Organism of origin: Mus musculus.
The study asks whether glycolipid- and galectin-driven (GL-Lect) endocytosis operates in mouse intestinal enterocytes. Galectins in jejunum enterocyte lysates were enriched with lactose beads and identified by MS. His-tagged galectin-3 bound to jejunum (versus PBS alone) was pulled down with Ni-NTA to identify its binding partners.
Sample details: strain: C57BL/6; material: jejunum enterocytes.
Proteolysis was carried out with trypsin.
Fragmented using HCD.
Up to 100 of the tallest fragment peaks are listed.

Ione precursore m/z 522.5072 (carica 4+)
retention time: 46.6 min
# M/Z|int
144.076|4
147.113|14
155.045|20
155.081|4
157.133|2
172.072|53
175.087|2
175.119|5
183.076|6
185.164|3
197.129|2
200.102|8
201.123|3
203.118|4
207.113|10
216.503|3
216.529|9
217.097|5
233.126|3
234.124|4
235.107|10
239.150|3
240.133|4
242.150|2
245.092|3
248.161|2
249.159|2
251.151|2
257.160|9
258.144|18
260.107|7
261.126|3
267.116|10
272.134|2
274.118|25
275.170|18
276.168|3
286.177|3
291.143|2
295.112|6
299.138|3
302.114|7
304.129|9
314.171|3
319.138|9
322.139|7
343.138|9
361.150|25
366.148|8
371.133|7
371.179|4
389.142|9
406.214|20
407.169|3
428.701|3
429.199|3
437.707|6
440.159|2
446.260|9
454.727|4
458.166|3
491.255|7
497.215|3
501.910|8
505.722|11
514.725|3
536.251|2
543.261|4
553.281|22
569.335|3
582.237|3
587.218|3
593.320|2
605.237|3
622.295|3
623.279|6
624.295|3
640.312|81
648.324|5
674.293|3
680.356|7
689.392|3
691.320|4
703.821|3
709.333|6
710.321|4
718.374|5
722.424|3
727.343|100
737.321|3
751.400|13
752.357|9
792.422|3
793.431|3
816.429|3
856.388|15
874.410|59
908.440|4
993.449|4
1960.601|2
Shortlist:
  [Acetyl]-SALGAAAPYLHHPTDSHSGR - 0.90
PTMs: acetylation on the N-terminus
Calculated monoisotopic mass: 2085.9980 Da
Bond coverage: 8 of 19
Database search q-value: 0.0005
Source protein: COMM domain-containing protein 5 (Commd5, A0A0R4J0U7)
Residues: 2-21
Species: Mus musculus
Order not fixed by the main ion series: S1-L3, G4-A7, L10-H11, P13-D15, S16-G19
Fragment annotation:
- y1, 175.119
- b2-H2O, 183.076
- y5(2+), 272.134
- a3, 286.177
- b3, 314.171
- y8(2+), 428.701
- y13(3+), 501.910
- y5, 543.261
- y11(2+), 622.295
- y12(2+), 703.821
- y13(2+), 752.357
- y8, 856.388
- y9, 993.449
Probably co-isolated: GNFSSFMQK, charge 2, m/z 523.24; its peaks: y1 147.113, b2 172.072, y2 275.170, b3 319.138, y3 406.214, y4 553.281, y5 640.312, y6 727.343, y7 874.410